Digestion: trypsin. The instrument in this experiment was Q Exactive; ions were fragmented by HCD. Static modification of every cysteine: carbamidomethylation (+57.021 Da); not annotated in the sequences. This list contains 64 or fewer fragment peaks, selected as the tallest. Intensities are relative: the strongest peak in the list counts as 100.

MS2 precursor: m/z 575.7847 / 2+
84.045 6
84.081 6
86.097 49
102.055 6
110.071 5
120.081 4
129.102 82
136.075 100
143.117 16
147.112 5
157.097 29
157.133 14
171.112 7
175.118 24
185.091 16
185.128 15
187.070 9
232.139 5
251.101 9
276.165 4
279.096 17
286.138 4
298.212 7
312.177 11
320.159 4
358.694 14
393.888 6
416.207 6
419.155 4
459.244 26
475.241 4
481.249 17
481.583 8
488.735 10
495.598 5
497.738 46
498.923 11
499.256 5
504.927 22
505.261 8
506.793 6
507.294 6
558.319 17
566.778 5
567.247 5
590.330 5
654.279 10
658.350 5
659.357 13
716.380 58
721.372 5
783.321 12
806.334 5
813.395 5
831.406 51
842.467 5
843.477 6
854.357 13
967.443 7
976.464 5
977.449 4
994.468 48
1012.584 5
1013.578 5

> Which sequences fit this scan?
{"GVYDGTVFHR": "99%"}

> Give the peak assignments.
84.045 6 ?
84.081 6 ?
86.097 49 ?
102.055 6 ?
110.071 5 Imm-H
120.081 4 Imm-F
129.102 82 a2+
136.075 100 Imm-Y
143.117 16 ?
147.112 5 ?
157.097 29 b2+
157.133 14 ?
171.112 7 ?
175.118 24 y1+
185.091 16 ?
185.128 15 ?
187.070 9 ?
232.139 5 ?
251.101 9 int(YD-CO)
276.165 4 ?
279.096 17 int(YD)
286.138 4 ?
298.212 7 ?
312.177 11 y2+
320.159 4 b3+
358.694 14 y6++
393.888 6 ?
416.207 6 y7++
419.155 4 ?
459.244 26 y3+
475.241 4 ?
481.249 17 ?
481.583 8 ?
488.735 10 ?
495.598 5 ?
497.738 46 y8++
498.923 11 ?
499.256 5 ?
504.927 22 ?
505.261 8 ?
506.793 6 ?
507.294 6 ?
558.319 17 ?
566.778 5 p-H2O++
567.247 5 ?
590.330 5 ?
654.279 10 ?
658.350 5 ?
659.357 13 y5+
716.380 58 y6+
721.372 5 ?
783.321 12 ?
806.334 5 ?
813.395 5 y7-H2O+
831.406 51 y7+
842.467 5 ?
843.477 6 ?
854.357 13 ?
967.443 7 ?
976.464 5 ?
977.449 4 y8-NH3+
994.468 48 y8+
1012.584 5 ?
1013.578 5 ?

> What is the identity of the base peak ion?
m/z 136.075 represents Imm-Y, namely the immonium ion of tyrosine.

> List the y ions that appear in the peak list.
y1, y2, y3, y5, y6, y7 and y8.

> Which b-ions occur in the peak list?
b2 and b3.